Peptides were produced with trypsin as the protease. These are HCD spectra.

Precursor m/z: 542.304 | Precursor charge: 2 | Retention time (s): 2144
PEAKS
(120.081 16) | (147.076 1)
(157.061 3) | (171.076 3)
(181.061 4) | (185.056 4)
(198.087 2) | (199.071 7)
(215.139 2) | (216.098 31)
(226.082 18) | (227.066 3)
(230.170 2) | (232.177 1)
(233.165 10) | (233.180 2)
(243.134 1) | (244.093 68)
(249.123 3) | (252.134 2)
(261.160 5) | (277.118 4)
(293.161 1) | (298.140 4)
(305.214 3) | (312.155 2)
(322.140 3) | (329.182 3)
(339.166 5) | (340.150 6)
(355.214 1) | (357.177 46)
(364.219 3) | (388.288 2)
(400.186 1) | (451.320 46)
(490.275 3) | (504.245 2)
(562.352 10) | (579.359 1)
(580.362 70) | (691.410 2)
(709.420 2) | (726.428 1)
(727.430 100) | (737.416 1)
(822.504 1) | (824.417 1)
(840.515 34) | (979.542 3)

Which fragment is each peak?
* 451.320 = y1 +K(tmtpro)
* 580.362 = y2 +E
* 727.430 = y3 +F
* 840.515 = y4 +L
* 244.093 = b3 +AGD
* 357.177 = b4 +L
* 504.245 = b5 +F
* 562.352 = y2-H2O
* 709.420 = y3-H2O
* 822.504 = y4-H2O
* 226.082 = b3-H2O
* 339.166 = b4-H2O
* 216.098 = a3
* 329.182 = a4
* 233.165 = LF-CO internal
* 249.123 = FE-CO internal
* 261.160 = LF internal
* 277.118 = FE internal
* 120.081 = imm(F)
* 305.214 = intact tag

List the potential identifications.
AGDLFEK(tmtpro) (good, 95%)

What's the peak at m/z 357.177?
What appears at m/z 357.177 is b4, namely the first 4 residues (AGDL), charge 1+.

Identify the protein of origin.
Intraflagellar transport protein 172 homolog (Ift172, Q6VH22), residues 815 to 821.

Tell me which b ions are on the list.
b3, b4 and b5.

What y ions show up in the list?
y1, y2, y3 and y4.